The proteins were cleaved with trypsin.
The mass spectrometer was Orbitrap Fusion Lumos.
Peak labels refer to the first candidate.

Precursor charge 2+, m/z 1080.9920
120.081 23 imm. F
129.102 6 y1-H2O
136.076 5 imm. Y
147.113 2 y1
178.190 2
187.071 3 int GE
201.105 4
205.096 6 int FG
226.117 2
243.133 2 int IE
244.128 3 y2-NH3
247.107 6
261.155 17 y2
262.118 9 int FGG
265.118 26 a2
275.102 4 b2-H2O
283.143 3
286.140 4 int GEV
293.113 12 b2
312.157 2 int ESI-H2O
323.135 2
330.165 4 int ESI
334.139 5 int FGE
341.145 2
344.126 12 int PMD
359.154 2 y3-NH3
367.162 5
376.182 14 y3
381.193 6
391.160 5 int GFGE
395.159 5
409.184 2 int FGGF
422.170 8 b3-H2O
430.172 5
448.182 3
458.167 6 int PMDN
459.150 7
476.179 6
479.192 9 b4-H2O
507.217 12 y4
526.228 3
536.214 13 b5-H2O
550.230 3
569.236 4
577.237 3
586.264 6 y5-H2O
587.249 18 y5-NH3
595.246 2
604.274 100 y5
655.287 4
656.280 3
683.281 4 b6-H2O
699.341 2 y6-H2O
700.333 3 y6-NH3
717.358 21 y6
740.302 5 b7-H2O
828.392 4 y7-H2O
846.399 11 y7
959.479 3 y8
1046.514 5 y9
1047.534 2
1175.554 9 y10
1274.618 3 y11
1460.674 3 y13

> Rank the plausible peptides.
EYFGGFGEVESIELPMDNK
Chance of being right: 99%
Also possible: none in contention

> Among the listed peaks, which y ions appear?
y1, y2, y3, y4, y5, y6, y7, y8, y9, y10, y11 and y13.